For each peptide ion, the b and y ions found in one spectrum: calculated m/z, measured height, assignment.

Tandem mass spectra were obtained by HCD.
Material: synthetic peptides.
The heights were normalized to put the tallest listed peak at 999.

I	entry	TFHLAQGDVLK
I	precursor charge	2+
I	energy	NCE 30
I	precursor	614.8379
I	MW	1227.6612
#Mass	Abund	Ion
147.113	187	y1+
249.123	21	b2+
260.197	135	y2+
359.265	104	y3+
386.182	562	b3+
435.709	31	b8++
485.243	21	b9++
490.780	999	y9++
499.266	125	b4+
531.314	104	y5+
564.314	104	y10++
570.303	104	b5+
659.372	114	y6+
698.362	62	b6+
730.409	583	y7+
843.493	500	y8+
870.410	177	b8+
969.479	166	b9+
980.552	219	y9+
1082.563	73	b10+

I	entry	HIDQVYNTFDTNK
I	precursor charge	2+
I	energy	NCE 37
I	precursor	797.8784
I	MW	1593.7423
#Mass	Abund	Ion
147.113	230	y1+
251.150	999	b2+
261.156	350	y2+
362.203	410	y3+
366.177	330	b3+
378.687	20	b6++
477.230	340	y4+
486.233	70	b8++
494.236	460	b4+
593.304	549	b5+
624.299	220	y5+
725.346	200	y6+
756.367	240	b6+
839.389	170	y7+
870.410	160	b7+
971.458	70	b8+
1002.453	220	y8+
1101.521	80	y9+
1118.526	40	b9+
1229.580	30	y10+
1233.553	60	b10+
1344.607	140	y11+
1457.691	50	y12+

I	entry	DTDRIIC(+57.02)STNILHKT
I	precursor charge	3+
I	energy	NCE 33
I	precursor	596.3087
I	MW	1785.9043
#Mass	Abund	Ion
120.066	270	y1+
217.082	170	b2+
248.160	410	y2+
249.655	30	y4++
301.151	90	b5++
306.197	30	y5++
357.693	150	b6++
363.219	40	y6++
385.219	509	y3+
413.743	70	y7++
437.708	130	b7++
488.210	390	b4+
498.303	380	y4+
537.274	40	y9++
601.294	959	b5+
611.388	190	y5+
645.311	60	b11++
714.378	999	b6+
725.430	320	y6+
770.383	70	b13++
785.922	70	y13++
826.478	190	y7+
834.430	50	b14++
874.409	240	b7+
913.510	200	y8+
961.441	180	b8+
1062.488	90	b9+
1073.541	140	y9+
1176.531	150	b10+
1186.625	40	y10+

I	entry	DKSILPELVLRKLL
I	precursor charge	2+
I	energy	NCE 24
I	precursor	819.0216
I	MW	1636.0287
#Mass	Abund	Ion
132.102	17	y1+
244.129	68	b2+
245.186	34	y2+
331.161	68	b3+
373.281	51	y3+
444.245	152	b4+
540.861	17	y9++
557.329	508	b5+
597.403	34	y10++
642.466	34	y5+
653.945	17	y11++
696.932	169	b12++
697.461	271	y12++
741.535	34	y6+
753.474	643	b13++
761.508	406	y13++
783.425	51	b7+
854.619	68	y7+
896.509	17	b8+
995.577	34	b9+
1080.714	999	y9+
1193.798	220	y10+
1306.882	17	y11+
1393.914	34	y12+

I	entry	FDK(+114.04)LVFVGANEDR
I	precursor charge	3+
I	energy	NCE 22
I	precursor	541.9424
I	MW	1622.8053
#Mass	Abund	Ion
175.119	20	y1+
263.103	20	b2+
267.119	20	y4++
290.146	30	y2+
302.638	20	y5++
331.149	80	y6++
359.200	20	b5++
380.683	200	y7++
419.188	40	y3+
432.734	120	b6++
454.217	100	y8++
482.269	90	b7++
505.241	20	b3+
510.779	40	b8++
533.231	210	y4+
546.298	20	b9++
604.269	150	y5+
618.325	50	b4+
661.290	999	y6+
681.362	40	y11++
717.393	220	b5+
760.358	160	y7+
864.461	370	b6+
907.427	50	y8+
963.530	40	b7+
1020.551	20	b8+

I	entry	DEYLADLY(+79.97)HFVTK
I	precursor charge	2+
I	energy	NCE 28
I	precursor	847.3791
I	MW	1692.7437
#Mass	Abund	Ion
147.113	90	y1+
245.077	539	b2+
248.160	240	y2+
347.229	30	y3+
408.140	739	b3+
494.297	70	y4+
521.224	230	b4+
551.752	80	y8++
587.271	220	y9++
592.261	90	b5+
631.356	120	y5+
643.813	320	y10++
707.288	70	b6+
725.344	350	y11++
789.866	70	y12++
874.386	230	y6+
987.470	250	y7+
1102.497	669	y8+
1173.534	999	y9+
1200.461	30	b9+
1286.618	280	y10+
1347.529	80	b10+
1446.598	130	b11+
1449.681	70	y11+

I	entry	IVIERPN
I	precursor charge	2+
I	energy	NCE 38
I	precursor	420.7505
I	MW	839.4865
#Mass	Abund	Ion
213.160	160	b2+
230.114	440	y2+
386.215	140	y3+
515.257	350	y4+
628.341	999	y5+
727.410	410	y6+

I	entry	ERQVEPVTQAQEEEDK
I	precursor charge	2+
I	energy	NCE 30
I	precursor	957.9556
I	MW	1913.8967
#Mass	Abund	Ion
147.113	140	y1+
262.140	410	y2+
286.151	90	b2+
391.182	120	y3+
513.278	100	b4+
520.225	340	y4+
642.321	999	b5+
649.268	320	y5+
698.347	90	b12++
777.326	90	y6+
838.442	509	b7+
848.363	240	y7+
884.903	240	b15++
893.434	569	y15++
939.489	280	b8+
976.422	90	y8+
1067.548	340	b9+
1077.469	380	y9+
1138.585	290	b10+
1266.644	380	b11+
1273.591	689	y11+
1395.686	290	b12+
1524.729	240	b13+
1653.771	130	b14+
1768.798	100	b15+